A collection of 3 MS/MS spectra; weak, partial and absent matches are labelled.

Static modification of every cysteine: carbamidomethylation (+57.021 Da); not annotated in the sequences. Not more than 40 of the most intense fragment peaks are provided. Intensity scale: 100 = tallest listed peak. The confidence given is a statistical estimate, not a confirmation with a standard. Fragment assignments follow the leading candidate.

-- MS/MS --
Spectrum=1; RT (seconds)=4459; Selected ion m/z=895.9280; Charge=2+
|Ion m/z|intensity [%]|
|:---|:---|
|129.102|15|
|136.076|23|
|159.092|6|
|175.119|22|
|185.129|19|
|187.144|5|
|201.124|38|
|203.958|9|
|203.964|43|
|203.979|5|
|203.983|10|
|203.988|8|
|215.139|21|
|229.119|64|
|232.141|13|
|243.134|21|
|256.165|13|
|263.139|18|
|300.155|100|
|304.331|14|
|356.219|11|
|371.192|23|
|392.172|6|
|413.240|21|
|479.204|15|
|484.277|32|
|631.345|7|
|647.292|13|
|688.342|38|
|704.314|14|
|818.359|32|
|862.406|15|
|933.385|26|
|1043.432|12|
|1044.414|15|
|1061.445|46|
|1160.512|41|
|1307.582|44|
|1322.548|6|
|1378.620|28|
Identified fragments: 175.119 = y1 | 185.129 = internal-IA | 201.124 = a2 | 229.119 = b2 | 232.141 = y2 | 256.165 = internal-ALA | 300.155 = b3 | 392.172 = y3 | 413.240 = b4 | 479.204 = y4 | 484.277 = b5 | 631.345 = b6 | 647.292 = y6 | 704.314 = y7 | 818.359 = y8 | 933.385 = y9 | 1043.432 = y10-18 | 1044.414 = y10-17 | 1061.445 = y10 | 1160.512 = y11 | 1307.582 = y12 | 1378.620 = y13
Best match: DIALAFVQDNGPASCGR, probability 75%; or none of these, probability 25%

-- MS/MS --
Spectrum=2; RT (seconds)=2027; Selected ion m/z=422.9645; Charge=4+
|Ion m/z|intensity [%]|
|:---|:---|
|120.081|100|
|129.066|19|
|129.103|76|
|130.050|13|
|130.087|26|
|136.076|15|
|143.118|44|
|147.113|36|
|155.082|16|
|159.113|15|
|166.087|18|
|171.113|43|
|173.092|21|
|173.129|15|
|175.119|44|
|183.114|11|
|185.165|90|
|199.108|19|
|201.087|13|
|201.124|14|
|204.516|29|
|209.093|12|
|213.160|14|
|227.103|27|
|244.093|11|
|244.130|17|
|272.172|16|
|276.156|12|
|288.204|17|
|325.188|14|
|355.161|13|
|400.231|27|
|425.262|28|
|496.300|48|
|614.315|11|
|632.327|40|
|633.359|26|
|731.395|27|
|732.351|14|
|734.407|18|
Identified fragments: 143.118 = a2 | 171.113 = b2 | 175.119 = y1 | 288.204 = y2 | 355.161 = internal-PEQ | 425.262 = y3 | 496.300 = y4 | 633.359 = y5 | 734.407 = y6
Best match: VATPEQAEETHAHIR, probability 75%; or none of these, probability 25%

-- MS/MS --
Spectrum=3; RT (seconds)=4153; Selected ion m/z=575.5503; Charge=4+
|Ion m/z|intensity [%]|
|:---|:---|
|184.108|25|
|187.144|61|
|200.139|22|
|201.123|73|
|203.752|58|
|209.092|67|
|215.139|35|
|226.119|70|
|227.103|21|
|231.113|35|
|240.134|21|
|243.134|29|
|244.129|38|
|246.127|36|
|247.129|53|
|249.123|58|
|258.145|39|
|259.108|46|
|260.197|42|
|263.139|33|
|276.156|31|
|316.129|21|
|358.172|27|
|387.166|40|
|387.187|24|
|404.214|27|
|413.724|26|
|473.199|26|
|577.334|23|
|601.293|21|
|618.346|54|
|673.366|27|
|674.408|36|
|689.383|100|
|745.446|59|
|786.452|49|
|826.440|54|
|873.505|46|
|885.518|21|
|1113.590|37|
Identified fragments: 226.119 = b2-18 | 227.103 = b2-17 | 244.129 = b2 | 258.145 = y2-18 | 276.156 = y2 | 358.172 = b3 | 387.187 = y3-17 | 404.214 = y3 | 413.724 = y7^2+ | 473.199 = b4 | 601.293 = b5 | 618.346 = y5 | 689.383 = y6 | 826.440 = y7 | 1113.590 = y10
Best match: DKNDKLEETISSLHATIQEK, probability 75%; or none of these, probability 25%

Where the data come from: The protease here was trypsin. Data acquired on Q Exactive.